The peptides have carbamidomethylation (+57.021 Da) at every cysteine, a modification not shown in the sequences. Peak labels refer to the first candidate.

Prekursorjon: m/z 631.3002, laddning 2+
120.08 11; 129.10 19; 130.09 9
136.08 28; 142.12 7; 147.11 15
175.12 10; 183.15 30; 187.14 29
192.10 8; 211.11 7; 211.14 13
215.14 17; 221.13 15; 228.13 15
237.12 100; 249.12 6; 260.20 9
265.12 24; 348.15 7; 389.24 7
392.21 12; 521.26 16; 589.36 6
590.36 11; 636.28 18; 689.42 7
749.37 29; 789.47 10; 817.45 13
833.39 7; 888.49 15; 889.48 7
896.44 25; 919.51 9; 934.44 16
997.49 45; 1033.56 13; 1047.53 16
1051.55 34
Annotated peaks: 147.11 is y1 +K; 392.21 is y4 +GST; 521.26 is y5 +E; 636.28 is y6 +D; 749.37 is y7 +L; 896.44 is y8 +F; 997.49 is y9 +T; 265.12 is b2 +TY; 129.10 is y1-H2O; 130.09 is y1-NH3; 348.15 is b3-H2O; 237.12 is a2; 221.13 is int(TF-CO); 249.12 is int(TF); 120.08 is imm(F); 136.08 is imm(Y)
Possible sequences:
* TYTFLDEGSTK [secure, 99%]
Calculated monoisotopic mass: 1260.5874 Da
Share of listed intensity explained: 55%
Cleavages seen: 7 of 10
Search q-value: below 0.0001
Source protein: NAP1-related protein 2 (A0A3Q7F221)
Protein positions: 138-148
Species: Solanum lycopersicum

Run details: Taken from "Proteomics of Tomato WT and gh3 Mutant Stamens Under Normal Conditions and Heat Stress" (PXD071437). Derived from Solanum lycopersicum. Sample details: strain: Micro-Tom; material: stamens from 10 mm floral buds. Digestion enzyme: trypsin. Acquired on Q Exactive.